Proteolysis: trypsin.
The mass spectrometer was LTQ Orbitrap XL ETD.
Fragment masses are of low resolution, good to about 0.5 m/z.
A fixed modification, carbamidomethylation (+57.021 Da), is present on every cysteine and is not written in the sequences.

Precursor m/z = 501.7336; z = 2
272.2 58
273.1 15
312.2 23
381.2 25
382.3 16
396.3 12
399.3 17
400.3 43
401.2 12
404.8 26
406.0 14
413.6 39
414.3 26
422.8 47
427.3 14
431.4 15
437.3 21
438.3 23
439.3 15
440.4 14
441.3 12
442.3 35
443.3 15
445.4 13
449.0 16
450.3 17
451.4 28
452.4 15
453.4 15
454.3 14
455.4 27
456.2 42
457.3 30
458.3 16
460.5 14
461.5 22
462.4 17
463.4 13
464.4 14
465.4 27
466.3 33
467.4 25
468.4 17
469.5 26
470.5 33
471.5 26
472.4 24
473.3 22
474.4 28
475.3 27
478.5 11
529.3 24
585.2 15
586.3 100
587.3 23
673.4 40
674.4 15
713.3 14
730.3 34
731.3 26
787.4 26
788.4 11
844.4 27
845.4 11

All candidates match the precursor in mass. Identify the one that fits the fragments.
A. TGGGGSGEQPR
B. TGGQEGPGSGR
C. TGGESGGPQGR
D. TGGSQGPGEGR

It is A, TGGGGSGEQPR. The matched b and y ions number 13 for A, 5 for B, 5 for C and 6 for D.

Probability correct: 99%
Peak identities: 272.2 y2 | 273.1 b4 | 312.2 b5-H2O | 400.3 y3 | 401.2 y3 M+1 | 422.8 y9 2+ | 451.4 y10 2+ | 456.2 b7-H2O | 529.3 y4 | 585.2 b8-H2O | 586.3 y5 | 587.3 y5 M+1 | 673.4 y6 | 674.4 y6 M+1 | 713.3 b9-H2O or y7-NH3 | 730.3 y7 | 787.4 y8 | 788.4 y8 M+1 | 844.4 y9 | 845.4 y9 M+1